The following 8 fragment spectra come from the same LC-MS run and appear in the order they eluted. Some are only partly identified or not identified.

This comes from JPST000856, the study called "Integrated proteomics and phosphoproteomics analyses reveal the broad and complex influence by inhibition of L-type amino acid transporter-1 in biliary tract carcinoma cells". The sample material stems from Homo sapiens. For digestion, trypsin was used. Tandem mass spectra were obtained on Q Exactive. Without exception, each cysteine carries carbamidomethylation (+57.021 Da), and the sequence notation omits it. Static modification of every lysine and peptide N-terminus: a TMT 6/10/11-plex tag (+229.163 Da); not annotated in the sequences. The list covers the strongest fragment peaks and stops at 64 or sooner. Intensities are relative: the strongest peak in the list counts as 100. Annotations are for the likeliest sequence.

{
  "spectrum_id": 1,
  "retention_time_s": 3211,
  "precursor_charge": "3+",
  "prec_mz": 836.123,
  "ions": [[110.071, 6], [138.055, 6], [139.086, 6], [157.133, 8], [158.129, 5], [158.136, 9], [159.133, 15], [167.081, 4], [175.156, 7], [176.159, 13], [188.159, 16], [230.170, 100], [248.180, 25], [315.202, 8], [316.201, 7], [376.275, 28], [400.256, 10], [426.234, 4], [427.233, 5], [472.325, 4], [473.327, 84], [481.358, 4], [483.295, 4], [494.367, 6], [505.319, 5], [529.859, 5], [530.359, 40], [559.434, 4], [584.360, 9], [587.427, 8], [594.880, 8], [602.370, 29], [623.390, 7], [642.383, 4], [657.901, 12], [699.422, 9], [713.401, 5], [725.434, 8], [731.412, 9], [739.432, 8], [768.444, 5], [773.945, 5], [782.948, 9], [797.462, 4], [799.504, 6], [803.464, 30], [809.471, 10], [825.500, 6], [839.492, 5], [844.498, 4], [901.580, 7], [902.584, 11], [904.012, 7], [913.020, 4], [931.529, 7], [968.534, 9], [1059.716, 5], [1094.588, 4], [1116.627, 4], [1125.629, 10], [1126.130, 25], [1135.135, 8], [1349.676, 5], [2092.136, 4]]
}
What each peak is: 376.275 is y1; 473.327 is y2; 602.370 is y3; 731.412 is y4; 844.498 is y5; 931.529 is y6; 1094.588 is y7; 587.427 is b1; 1059.716 is b3; 530.359 is b3++; 594.880 is b4++; 623.390 is b5++; 584.360 is y3-H2O; 713.401 is y4-H2O; 1349.676 is y10-H3PO4; 657.901 is b6-H3PO4++; 739.432 is b7-H3PO4++; 782.948 is b8-H3PO4++; 839.492 is b9-H3PO4++; 904.012 is b10-H3PO4++; 968.534 is b11-H3PO4++; 559.434 is a1; 803.464 is precursor-H3PO4+++; 230.170 is whole tag
Putative peptide: KKDEGS(ph)YSLEEPK, probability 99%
Elemental formula: C97[13C]16H185N20[15N]4O36P
Intensity explained: 58%

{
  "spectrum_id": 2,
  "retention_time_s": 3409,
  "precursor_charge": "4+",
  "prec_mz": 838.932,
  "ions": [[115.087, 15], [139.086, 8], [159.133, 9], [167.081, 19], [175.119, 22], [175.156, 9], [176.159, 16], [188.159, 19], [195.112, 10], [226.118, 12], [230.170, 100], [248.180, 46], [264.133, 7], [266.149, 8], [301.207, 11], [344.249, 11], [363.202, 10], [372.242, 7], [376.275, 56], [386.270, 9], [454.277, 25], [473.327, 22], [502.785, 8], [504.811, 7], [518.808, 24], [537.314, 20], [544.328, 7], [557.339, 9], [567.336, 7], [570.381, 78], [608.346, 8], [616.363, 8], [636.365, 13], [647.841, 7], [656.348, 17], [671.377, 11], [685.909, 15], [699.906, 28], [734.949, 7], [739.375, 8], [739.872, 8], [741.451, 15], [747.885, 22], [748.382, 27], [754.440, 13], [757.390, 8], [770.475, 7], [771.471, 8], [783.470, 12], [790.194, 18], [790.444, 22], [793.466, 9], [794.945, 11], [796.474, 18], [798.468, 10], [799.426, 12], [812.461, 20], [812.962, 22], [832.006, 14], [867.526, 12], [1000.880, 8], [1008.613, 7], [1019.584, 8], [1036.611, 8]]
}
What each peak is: 376.275 is y1; 473.327 is y2; 570.381 is y3; 796.474 is y5; 734.949 is y9++; 783.470 is y10++; 832.006 is y11++; 386.270 is b1; 799.426 is b6-H3PO4; 656.348 is b10-H3PO4++; 266.149 is int(PPA); 363.202 is int(PPPA); 770.475 is int(PPAFK); 867.526 is int(PPPAFK); 230.170 is whole tag
Putative peptide: RAASS(ph)DQLRDNS(ph)PPPAFKPEPPK, probability 55%; alternatively RAAS(ph)SDQLRDNS(ph)PPPAFKPEPPK, probability 35%

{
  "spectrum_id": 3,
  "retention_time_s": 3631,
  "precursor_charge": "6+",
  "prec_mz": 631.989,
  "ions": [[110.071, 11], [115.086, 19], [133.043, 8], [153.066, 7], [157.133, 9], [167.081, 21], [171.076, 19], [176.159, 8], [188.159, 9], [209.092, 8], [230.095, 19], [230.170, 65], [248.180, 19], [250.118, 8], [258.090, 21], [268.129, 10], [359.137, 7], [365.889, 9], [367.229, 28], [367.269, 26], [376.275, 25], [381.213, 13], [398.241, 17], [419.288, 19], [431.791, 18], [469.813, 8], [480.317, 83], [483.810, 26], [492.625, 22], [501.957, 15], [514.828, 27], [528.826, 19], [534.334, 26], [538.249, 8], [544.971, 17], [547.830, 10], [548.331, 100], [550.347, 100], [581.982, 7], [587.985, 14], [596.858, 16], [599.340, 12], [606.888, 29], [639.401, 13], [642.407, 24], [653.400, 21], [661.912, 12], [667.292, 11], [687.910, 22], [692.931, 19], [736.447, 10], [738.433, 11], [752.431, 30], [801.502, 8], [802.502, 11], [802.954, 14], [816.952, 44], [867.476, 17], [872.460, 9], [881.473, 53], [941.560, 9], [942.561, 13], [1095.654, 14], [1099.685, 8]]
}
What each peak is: 376.275 is y1; 367.269 is y2++; 431.791 is y3++; 599.340 is y6++; 367.229 is b1; 480.317 is b2; 419.288 is b3++; 483.810 is b4++; 1095.654 is b5; 548.331 is b5++; 365.889 is b5+++; 596.858 is b6++; 398.241 is b6+++; 653.400 is b7++; 514.828 is y5-H3PO4++; 1099.685 is y6-H3PO4; 550.347 is y6-H3PO4++; 606.888 is y7-H3PO4++; 642.407 is y8-H3PO4++; 692.931 is y9-H3PO4++; 736.447 is y10-H3PO4++; 687.910 is b8-H3PO4++; 752.431 is b9-H3PO4++; 816.952 is b10-H3PO4++; 881.473 is b11-H3PO4++; 230.095 is int(PC-CO); 258.090 is int(PC); 359.137 is int(PCT); 110.071 is Imm-H; 133.043 is Imm-C(cam); 230.170 is whole tag
Putative peptide: HIKEEPLS(ph)EEEPCTSTAIAS(ph)PEKK, probability 99%
Elemental formula: C147[13C]16H270N34[15N]4O57P2S
Intensity explained: 68%

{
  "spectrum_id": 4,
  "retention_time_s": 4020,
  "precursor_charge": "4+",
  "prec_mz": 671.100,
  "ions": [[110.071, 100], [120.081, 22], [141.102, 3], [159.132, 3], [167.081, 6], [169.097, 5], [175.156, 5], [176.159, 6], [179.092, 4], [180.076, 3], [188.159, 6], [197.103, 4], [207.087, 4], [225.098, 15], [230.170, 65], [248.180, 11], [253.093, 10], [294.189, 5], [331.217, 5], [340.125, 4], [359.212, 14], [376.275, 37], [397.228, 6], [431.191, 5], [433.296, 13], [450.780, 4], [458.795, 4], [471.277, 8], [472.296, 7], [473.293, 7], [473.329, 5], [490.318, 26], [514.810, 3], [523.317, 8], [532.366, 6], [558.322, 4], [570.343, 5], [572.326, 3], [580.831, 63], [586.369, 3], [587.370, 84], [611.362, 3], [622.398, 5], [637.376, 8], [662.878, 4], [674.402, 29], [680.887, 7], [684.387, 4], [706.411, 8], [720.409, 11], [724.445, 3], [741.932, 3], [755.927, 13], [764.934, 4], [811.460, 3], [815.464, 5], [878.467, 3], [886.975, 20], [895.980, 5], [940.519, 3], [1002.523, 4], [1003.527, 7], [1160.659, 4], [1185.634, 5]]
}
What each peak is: 376.275 is y1; 490.318 is y2; 587.370 is y3; 294.189 is y3++; 674.402 is y4; 811.460 is y5; 359.212 is b1; 472.296 is b2; 458.795 is b4++; 523.317 is b5++; 1160.659 is b6; 580.831 is b6++; 637.376 is b7++; 473.293 is y2-NH3; 570.343 is y3-NH3; 397.228 is y5-H2O++; 720.409 is b9-H3PO4++; 755.927 is b10-H3PO4++; 886.975 is b12-H3PO4++; 331.217 is a1; 141.102 is int(PA-CO); 169.097 is int(PA); 197.103 is int(HS-CO); 207.087 is int(HS-H2O); 225.098 is int(HS); 253.093 is int(DH); 340.125 is int(DHS); 431.191 is int(PAFD); 110.071 is Imm-H; 120.081 is Imm-F; 230.170 is whole tag
Putative peptide: ELSKEDLS(ph)PAFDHSPNK, probability 99%
Elemental formula: C107[13C]12H189N25[15N]3O39P
Intensity explained: 78%

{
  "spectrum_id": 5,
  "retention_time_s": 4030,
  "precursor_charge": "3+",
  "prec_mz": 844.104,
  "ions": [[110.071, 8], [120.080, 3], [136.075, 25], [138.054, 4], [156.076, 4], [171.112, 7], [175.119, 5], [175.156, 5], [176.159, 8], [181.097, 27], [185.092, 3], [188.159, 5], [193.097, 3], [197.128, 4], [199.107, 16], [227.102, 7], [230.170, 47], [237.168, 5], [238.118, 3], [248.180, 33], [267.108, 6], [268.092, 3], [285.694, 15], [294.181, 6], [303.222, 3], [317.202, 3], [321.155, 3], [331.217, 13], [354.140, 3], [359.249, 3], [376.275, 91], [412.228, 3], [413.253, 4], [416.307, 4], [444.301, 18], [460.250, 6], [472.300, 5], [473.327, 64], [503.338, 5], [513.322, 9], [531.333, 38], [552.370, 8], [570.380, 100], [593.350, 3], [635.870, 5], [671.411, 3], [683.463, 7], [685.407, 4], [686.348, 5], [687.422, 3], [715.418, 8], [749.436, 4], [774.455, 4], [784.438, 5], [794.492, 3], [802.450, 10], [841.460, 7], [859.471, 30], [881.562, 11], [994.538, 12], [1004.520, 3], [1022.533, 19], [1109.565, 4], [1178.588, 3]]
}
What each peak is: 376.275 is y1; 473.327 is y2; 237.168 is y2++; 570.380 is y3; 285.694 is y3++; 683.463 is y4; 881.562 is y6; 331.217 is b1; 444.301 is b2; 531.333 is b3; 715.418 is b5; 802.450 is b6; 859.471 is b7; 1022.533 is b8; 1109.565 is b9; 359.249 is y1-NH3; 552.370 is y3-H2O; 513.322 is b3-H2O; 784.438 is b6-H2O; 841.460 is b7-H2O; 1004.520 is b8-H2O; 1178.588 is b10-H2O; 303.222 is a1; 416.307 is a2; 503.338 is a3; 687.422 is a5; 774.455 is a6; 994.538 is a8; 171.112 is int(PT-CO); 181.097 is int(PT-H2O); 185.092 is int(SP); 199.107 is int(PT); 136.075 is Imm-Y; 230.170 is whole tag
Putative peptide: TLSPSSGYSSQSGT(ph)PTLPPK, probability 60%; alternatively TLSPSSGYSSQS(ph)GTPTLPPK, probability 20%; alternatively TLSPSSGYSS(ph)QSGTPTLPPK, probability 15%

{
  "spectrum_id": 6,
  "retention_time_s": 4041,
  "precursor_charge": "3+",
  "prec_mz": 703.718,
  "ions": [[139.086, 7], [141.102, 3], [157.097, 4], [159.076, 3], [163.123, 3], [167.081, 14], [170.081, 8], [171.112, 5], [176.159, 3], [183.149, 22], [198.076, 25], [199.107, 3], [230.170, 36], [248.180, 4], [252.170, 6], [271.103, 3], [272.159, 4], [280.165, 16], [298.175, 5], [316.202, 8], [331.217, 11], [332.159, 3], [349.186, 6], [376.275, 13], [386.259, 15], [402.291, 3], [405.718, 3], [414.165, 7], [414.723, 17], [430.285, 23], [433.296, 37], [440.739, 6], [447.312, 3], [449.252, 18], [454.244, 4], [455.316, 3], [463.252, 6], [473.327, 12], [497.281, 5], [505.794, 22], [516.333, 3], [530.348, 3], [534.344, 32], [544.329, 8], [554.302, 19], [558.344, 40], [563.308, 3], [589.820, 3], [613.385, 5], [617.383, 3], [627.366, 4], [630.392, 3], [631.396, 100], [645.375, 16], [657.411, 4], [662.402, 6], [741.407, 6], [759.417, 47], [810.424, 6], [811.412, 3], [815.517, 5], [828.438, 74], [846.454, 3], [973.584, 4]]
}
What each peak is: 376.275 is y1; 433.296 is y2; 534.344 is y3; 631.396 is y4; 316.202 is y4++; 815.517 is y6; 973.584 is y8; 331.217 is b1; 430.285 is b2; 558.344 is b3; 645.375 is b4; 759.417 is b5; 516.333 is y3-H2O; 613.385 is y4-H2O; 627.366 is b4-H2O; 741.407 is b5-H2O; 828.438 is b6-H3PO4; 402.291 is a2; 530.348 is a3; 617.383 is a4; 159.076 is int(SA); 171.112 is int(PT-CO); 199.107 is int(PT); 272.159 is int(ISA); 280.165 is int(PIS-H2O); 298.175 is int(PIS); 230.170 is whole tag
Putative peptide: TVQSNS(ph)PISALAPTGK, probability 99%
Elemental formula: C83[13C]8H156N21[15N]2O31P
Intensity explained: 64%

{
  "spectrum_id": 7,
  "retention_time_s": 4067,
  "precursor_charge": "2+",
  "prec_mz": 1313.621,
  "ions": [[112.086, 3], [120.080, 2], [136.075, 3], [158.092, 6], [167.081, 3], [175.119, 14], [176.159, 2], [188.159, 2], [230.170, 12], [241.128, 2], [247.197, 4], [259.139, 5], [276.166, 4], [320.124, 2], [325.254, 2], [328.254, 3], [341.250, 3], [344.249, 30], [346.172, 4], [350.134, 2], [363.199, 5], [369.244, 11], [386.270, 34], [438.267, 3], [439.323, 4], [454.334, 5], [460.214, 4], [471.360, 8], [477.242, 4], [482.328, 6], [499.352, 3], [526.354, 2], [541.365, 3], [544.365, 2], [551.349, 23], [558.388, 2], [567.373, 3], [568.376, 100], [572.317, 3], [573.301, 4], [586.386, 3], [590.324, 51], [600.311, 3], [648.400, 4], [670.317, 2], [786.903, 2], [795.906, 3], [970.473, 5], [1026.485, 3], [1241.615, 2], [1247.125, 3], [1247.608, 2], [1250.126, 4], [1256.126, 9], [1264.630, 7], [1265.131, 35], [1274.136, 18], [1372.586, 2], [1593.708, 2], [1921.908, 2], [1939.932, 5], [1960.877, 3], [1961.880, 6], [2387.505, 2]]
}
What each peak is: 175.119 is y1; 276.166 is y2; 363.199 is y3; 477.242 is y4; 590.324 is y5; 1026.485 is y9; 1960.877 is y19; 386.270 is b1; 499.352 is b2; 158.092 is y1-NH3; 259.139 is y2-NH3; 346.172 is y3-NH3; 460.214 is y4-NH3; 572.317 is y5-H2O; 573.301 is y5-NH3; 482.328 is b2-NH3; 568.376 is b3-H3PO4; 471.360 is a2; 1264.630 is precursor-H3PO4++; 350.134 is int(FSD); 112.086 is Imm-R-NH3; 120.080 is Imm-F; 136.075 is Imm-Y; 230.170 is whole tag; 1961.880 is y19 M+1
Putative peptide: RLS(ph)PPSSSAASSYSFSDLNSTR, probability 35%; alternatively RLSPPSSS(ph)AASSYSFSDLNSTR, probability 10%; alternatively RLSPPS(ph)SSAASSYSFSDLNSTR, probability 10%; alternatively RLSPPSS(ph)SAASSYSFSDLNSTR, probability 10%

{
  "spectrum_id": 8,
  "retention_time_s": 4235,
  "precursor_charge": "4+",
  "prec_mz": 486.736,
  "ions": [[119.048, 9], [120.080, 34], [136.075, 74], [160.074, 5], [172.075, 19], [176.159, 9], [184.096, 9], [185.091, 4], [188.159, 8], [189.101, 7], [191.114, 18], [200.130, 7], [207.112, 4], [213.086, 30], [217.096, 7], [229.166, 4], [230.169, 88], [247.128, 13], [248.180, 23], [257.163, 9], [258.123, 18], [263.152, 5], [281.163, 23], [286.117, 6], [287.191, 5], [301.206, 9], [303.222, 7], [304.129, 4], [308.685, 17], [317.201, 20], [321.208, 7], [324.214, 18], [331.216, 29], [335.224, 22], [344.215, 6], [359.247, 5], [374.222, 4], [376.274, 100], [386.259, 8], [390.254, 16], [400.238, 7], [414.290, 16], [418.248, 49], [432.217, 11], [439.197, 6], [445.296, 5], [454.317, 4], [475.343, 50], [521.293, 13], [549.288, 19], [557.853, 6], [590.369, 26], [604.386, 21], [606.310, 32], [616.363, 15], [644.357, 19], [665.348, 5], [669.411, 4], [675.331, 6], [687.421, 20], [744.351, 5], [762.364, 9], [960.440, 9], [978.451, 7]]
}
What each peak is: 376.274 is y1; 475.343 is y2; 590.369 is y3; 687.421 is y4; 344.215 is y4++; 317.201 is b1; 418.248 is b2; 549.288 is b3; 606.310 is b4; 359.247 is y1-NH3; 669.411 is y4-H2O; 400.238 is b2-H2O; 675.331 is b5-H3PO4; 762.364 is b6-H3PO4; 390.254 is a2; 521.293 is a3; 185.091 is int(PD-CO); 213.086 is int(PD); 120.080 is Imm-F; 136.075 is Imm-Y; 230.169 is whole tag
Putative peptide: STMGS(ph)SFSYPDVK, probability 35%; alternatively STMGSS(ph)FSYPDVK, probability 30%; alternatively STMGSSFS(ph)YPDVK, probability 25%